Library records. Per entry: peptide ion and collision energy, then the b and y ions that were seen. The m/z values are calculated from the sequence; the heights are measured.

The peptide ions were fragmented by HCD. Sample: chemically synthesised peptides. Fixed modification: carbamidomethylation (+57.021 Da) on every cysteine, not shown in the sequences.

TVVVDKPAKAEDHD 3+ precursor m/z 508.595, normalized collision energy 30
134.045 2 y1
201.123 33 b2
271.104 5 y2
300.192 4 b3
386.131 2 y3
441.701 4 y8 2+
505.749 13 y9 2+
563.262 14 y10 2+
586.210 4 y5
612.796 25 y11 2+
662.331 100 y12 2+
711.865 3 y13 2+
785.342 1 y7
882.395 23 y8
938.567 1 b9
1125.517 3 y10

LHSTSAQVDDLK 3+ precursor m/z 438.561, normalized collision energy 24
147.113 6 y1
245.629 3 y4 2+
251.150 10 b2
260.197 30 y2
263.635 1 b5 2+
295.163 10 y5 2+
299.153 9 b6 2+
338.182 3 b3
359.193 9 y6 2+
363.182 13 b7 2+
375.224 10 y3
394.711 2 y7 2+
412.717 2 b8 2+
439.230 8 b4
470.230 1 b9 2+
490.251 65 y4
526.262 30 b5
527.744 1 b10 2+
589.319 100 y5
597.299 43 b6
600.796 1 y11 2+
717.378 26 y6
725.358 30 b7
788.415 2 y7
875.447 1 y8
1054.480 1 b10

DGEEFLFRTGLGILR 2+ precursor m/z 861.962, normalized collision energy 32
173.056 3 b2
175.119 31 y1
288.203 3 y2
302.098 10 b3
401.287 1 y3
431.141 10 b4
443.285 1 y8 2+
458.309 3 y4
516.819 2 y9 2+
548.259 1 b9 2+
571.393 1 y5
573.361 2 y10 2+
578.209 5 b5
628.414 6 y6
646.896 19 y11 2+
661.822 1 b12 2+
691.293 2 b6
711.417 18 y12 2+
729.462 11 y7
775.938 1 y13 2+
804.449 100 y14 2+
838.362 1 b7
885.563 1 y8
994.463 2 b8
1032.631 1 y9
1095.510 1 b9
1152.532 1 b10
1265.616 1 b11
1322.638 3 b12
1435.722 3 b13
1548.806 4 b14

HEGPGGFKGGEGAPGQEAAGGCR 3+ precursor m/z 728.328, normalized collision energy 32
267.109 61 b2
449.193 18 y4
501.725 73 y10 2+
520.230 19 y5
591.267 61 y6
591.270 61 b13 2+
682.294 22 b7
720.309 35 y7
848.368 12 y8
905.389 30 y9
930.426 15 y20 2+
958.937 56 y21 2+
1002.442 100 y10
1023.458 22 y22 2+
1130.501 16 y12
1181.533 34 b13
1373.586 14 y15

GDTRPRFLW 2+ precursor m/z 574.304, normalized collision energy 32
173.056 1 b2
205.097 10 y1
274.103 1 b3
318.181 1 y2
342.183 2 b6 2+
359.705 1 y5 2+
415.717 2 b7 2+
430.204 2 b4
437.756 1 y6 2+
472.259 2 b8 2+
488.280 100 y7 2+
621.351 1 y4
718.404 10 y5

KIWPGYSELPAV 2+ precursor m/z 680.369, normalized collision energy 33
118.086 4 y1
189.123 7 y2
242.186 2 b2
286.176 100 y3
373.205 1 b6 2+
399.260 4 y4
416.721 1 b7 2+
428.266 16 b3
481.243 2 b8 2+
525.318 1 b4
528.303 1 y5
537.785 2 b9 2+
582.340 1 b5
586.311 2 b10 2+
615.335 1 y6
621.830 1 b11 2+
745.403 4 b6
832.435 2 b7
932.472 3 y9
961.478 12 b8
1074.562 21 b9
1118.552 1 y10
1242.652 2 b11

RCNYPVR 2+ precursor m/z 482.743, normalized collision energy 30
175.119 100 y1
346.153 10 b5 2+
371.240 9 y3
395.687 6 b6 2+
431.182 10 b3
534.303 8 y4
594.245 53 b4
648.346 12 y5
790.366 57 b6
808.377 28 y6

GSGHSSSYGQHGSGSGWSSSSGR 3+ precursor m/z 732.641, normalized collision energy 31
175.119 13 y1
339.141 43 b4
406.204 9 y4
426.173 35 b5
493.237 17 y5
513.205 12 b6
543.223 37 b11 2+
571.734 36 b12 2+
580.269 42 y6
615.250 28 b13 2+
624.771 68 y13 2+
643.761 12 b14 2+
687.277 12 b15 2+
715.788 17 b16 2+
717.311 30 y15 2+
766.348 16 y7
798.843 18 y16 2+
823.369 38 y8
842.359 38 y17 2+
885.875 76 y18 2+
910.401 16 y9
929.391 85 y19 2+
948.381 58 b10
967.423 44 y10
1054.455 43 y11
1111.476 100 y12
1248.535 17 y13

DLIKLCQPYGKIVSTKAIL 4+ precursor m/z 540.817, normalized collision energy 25
132.102 3 y1
229.118 20 b2
245.186 1 y2
342.202 3 b3
372.210 1 b6 2+
430.599 12 y12 3+
436.239 3 b7 2+
444.318 1 y4
470.297 1 b4
484.765 1 b8 2+
515.337 3 y10 2+
526.629 1 y14 3+
545.366 1 y5
564.324 1 y15 3+
583.381 1 b5
596.869 4 y11 2+
607.022 15 y16 3+
632.398 5 y6
644.717 88 y17 3+
645.395 100 y12 2+
658.855 1 b11 2+
677.055 1 b18 3+
709.424 2 y13 2+
715.397 4 b12 2+
731.466 3 y7
743.412 5 b6
789.440 1 y14 2+
845.982 3 y15 2+
871.471 4 b7

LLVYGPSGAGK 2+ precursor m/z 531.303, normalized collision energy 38
147.113 25 y1
204.134 12 y2
227.175 100 b2
275.171 9 y3
326.244 8 b3
332.193 22 y4
419.225 6 y5
516.278 38 y6
573.299 77 y7
736.362 67 y8
835.431 28 y9
948.515 4 y10